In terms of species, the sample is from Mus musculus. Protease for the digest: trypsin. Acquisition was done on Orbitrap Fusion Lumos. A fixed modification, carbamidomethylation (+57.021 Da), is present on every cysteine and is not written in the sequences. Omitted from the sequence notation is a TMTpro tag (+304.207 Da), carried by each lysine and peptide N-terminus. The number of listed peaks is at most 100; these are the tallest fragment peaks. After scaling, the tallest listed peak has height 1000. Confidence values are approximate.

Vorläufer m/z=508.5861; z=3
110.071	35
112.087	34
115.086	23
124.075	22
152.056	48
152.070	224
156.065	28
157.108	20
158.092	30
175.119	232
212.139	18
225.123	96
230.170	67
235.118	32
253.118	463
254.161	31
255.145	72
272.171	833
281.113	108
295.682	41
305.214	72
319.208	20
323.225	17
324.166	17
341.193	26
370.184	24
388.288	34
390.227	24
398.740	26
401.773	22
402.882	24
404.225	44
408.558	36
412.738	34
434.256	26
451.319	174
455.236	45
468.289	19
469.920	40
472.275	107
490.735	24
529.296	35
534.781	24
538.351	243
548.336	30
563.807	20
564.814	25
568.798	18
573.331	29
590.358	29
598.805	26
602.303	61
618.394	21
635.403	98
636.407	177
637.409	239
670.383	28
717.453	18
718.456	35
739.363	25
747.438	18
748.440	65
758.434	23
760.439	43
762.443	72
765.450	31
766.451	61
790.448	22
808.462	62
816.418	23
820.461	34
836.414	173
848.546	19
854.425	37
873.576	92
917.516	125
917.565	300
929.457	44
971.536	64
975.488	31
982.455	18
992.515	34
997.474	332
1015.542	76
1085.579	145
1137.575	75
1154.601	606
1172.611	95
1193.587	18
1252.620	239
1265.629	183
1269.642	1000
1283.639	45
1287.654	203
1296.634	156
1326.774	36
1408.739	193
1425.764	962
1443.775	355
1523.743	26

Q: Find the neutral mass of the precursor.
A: First m/z − 1.00728, then × 3: 1522.736 Da.

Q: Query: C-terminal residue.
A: R, that is, arginine.

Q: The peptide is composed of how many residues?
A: The peptide is 9 residues long.

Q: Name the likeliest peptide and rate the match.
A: {"ERPHFNS[+79.9663]PR": "secure"}

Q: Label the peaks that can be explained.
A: 110.071 is Imm-H, 112.087 is Imm-R-NH3, 157.108 is y1-H2O, 158.092 is y1-NH3, 175.119 is y1, 254.161 is y2-H2O, 255.145 is y2-NH3, 272.171 is y2, 295.682 is b2 2+, 305.214 is cleaved tag, 341.193 is y3-H3PO4, 370.184 is y6-H3PO4 2+, 404.225 is b4-NH3 2+, 412.738 is b4 2+, 434.256 is b1, 455.236 is y4-H3PO4, 534.781 is b6-NH3 2+, 573.331 is b2-NH3, 590.358 is b2, 602.303 is y5-H3PO4, 670.383 is b3-NH3, 739.363 is y6-H3PO4, 836.414 is y7-H3PO4, 971.536 is b5, 992.515 is y8-H3PO4, 1085.579 is b6, 1154.601 is b7-H3PO4, 1523.743 is p

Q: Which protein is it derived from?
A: Ubiquitin carboxyl-terminal hydrolase 42 (Usp42, B2RQC2), residues 1119 to 1127.

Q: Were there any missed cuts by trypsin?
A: Missed cleavages: none.

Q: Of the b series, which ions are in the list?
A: b1, b2, b4, b5 and b6.